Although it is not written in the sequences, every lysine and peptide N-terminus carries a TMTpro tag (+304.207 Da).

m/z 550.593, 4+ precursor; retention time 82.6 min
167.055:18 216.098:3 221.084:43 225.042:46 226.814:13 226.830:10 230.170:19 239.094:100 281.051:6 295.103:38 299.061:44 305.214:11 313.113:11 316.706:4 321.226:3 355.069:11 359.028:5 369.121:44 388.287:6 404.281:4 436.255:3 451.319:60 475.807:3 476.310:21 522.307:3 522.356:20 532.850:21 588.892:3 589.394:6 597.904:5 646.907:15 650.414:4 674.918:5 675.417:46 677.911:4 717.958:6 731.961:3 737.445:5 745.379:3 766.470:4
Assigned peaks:
451.319 → y1 +K
522.356 → y2 +A
650.414 → y3 +Q
737.445 → y4 +S
404.281 → b1 +V
476.310 → b3(2+) +KD
532.850 → b4(2+) +L
589.394 → b5(2+) +L
646.907 → b6(2+) +D
675.417 → b7(2+) +G
731.961 → b8(2+) +L
766.470 → b9-18(2+)
305.214 → cleaved tag
Putative IDs:
  VKDLLDGLSQAK | near certain, 99%
Modified residues: only the fixed ones; Elemental formula: C80[13C]21H174N18[15N]6O28; Theoretical neutral mass: 2198.3456 Da; Bond coverage: 10 of 11; Observed mass: 2198.343 Da; Order taken from the database: K2-D3

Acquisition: Enzyme: trypsin. What were the spectra measured on? Orbitrap Fusion Lumos.